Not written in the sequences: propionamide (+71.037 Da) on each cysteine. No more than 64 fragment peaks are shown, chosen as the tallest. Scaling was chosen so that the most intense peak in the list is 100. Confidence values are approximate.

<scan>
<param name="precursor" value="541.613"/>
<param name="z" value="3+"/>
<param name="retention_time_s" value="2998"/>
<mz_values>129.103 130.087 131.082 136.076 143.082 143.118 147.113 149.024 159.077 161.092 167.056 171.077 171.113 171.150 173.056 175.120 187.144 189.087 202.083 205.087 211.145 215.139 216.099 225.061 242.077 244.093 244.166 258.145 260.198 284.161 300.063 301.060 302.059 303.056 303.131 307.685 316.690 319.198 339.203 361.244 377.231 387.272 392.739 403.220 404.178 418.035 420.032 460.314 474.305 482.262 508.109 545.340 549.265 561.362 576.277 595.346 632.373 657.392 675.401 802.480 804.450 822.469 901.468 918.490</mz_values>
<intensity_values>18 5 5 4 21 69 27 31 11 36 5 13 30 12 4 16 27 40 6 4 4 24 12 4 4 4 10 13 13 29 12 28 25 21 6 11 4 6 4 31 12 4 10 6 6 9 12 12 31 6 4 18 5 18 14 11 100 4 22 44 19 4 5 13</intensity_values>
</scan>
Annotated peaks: y1-H2O (129.10); y1-NH3 (130.09); y1 (147.11); a2 (161.09); b2-H2O (171.08); b2 (189.09); y2 (260.20); b3-H2O (284.16); int(TSN) (303.13); y3 (361.24); b4 (403.22); int(TSNT) (404.18); y4 (460.31); y5 (561.36); y6-H2O (657.39); y6 (675.40); y7 (804.45); y8-NH3 (901.47); y8 (918.49)
Rank 1: STITSNTNENTVTLK
How sure: 0.99
Formula: C66H115N19O28
Calculated mass: 1621.8159 Da

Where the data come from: This sample is of Homo sapiens origin. Experimental condition: strain: LX-2; material: cell lysate; treatment: TGF-β1. Proteins were digested with trypsin. The peptide ions were fragmented by HCD; the mass spectrometer was Q Exactive.